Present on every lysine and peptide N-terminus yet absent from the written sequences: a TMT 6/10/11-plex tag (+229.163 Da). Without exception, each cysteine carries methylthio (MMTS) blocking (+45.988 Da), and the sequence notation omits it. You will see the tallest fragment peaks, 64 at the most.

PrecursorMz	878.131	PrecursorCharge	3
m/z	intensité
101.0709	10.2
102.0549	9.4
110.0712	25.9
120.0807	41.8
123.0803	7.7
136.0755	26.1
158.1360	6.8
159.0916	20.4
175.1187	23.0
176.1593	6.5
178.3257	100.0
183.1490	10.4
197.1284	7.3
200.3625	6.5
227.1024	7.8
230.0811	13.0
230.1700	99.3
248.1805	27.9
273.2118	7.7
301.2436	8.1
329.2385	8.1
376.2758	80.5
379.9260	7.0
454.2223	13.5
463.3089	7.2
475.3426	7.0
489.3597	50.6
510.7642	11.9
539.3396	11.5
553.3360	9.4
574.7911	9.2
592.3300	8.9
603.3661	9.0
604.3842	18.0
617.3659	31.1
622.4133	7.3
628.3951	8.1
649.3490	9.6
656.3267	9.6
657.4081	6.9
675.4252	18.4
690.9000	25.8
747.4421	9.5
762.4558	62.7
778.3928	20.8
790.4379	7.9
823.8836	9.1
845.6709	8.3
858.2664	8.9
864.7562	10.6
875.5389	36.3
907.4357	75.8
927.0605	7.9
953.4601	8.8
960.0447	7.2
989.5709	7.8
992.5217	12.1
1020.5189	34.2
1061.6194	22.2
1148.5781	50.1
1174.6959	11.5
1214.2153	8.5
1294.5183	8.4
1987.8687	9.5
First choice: NFTGEEIQYM(ox)LWLSADLK
Reliability: very high
Formula: C115[13C]8H188N24[15N]2O35S; Calculated monoisotopic mass: 2631.3660 Da; Bonds covered: 14 of 17; Organism: Mus musculus
Ions assigned: 230.1700 -> intact tag, 376.2758 -> y1, 907.4357 -> b6, 762.4558 -> y5, 489.3597 -> y2, 1148.5781 -> b8, 120.0807 -> immonium F, 875.5389 -> y6, 1020.5189 -> b7, 136.0755 -> immonium Y, 1061.6194 -> y7, 778.3928 -> b5, 159.0916 -> immonium W, 675.4252 -> y4, 604.3842 -> y3, 992.5217 -> y14^2+, 1174.6959 -> y8, 101.0709 -> immonium Q, 649.3490 -> b4, 102.0549 -> immonium E, 592.3300 -> b3, 657.4081 -> y4-H2O

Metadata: Origin (species): Mus musculus. The sample: strain: C57BL/6J; material: quadriceps muscle; extract: TiO2 phosphopeptide enrichment (acetyl-lysine flow-through); sex: male; mixed groups: young, aged, aged + Corylin, pooled reference. enzyme=trypsin. Data were collected on Orbitrap Fusion Lumos.